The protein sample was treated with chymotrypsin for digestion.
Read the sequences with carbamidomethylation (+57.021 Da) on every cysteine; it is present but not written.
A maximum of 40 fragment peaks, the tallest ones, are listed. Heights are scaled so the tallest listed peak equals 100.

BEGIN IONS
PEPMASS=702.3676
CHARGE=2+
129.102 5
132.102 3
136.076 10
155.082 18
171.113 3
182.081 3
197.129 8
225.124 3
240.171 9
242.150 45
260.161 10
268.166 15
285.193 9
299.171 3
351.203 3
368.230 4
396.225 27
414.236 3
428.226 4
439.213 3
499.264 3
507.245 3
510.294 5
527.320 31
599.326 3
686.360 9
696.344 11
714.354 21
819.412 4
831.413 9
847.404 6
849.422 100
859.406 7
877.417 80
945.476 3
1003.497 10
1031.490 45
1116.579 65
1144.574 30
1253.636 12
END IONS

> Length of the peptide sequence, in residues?
Number of residues: 13.

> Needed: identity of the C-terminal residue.
It is leucine or isoleucine (L/I).

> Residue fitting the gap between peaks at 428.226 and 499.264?
The distance between the peaks is 71.038, which fits the residue mass of alanine (A), 71.037.

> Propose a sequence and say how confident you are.
#1 VGRDAQSYPGLQL, 99%

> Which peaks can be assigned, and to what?
a2	129.10
y1	132.10
Imm-Y	136.08
int(PG)	155.08
int(GL)	171.11
y2-H2O	242.15
y2	260.16
int(PGL)	268.17
int(GLQ)	299.17
int(PGLQ)	396.23
b4	428.23
b8^2	439.21
b5	499.26
b10-H2O^2	507.25
y5-NH3	510.29
y5	527.32
a7	686.36
b7-H2O	696.34
b7	714.35
a8	849.42
b8-H2O	859.41
b8	877.42
a10	1003.50
b10	1031.49
a11	1116.58
b11	1144.57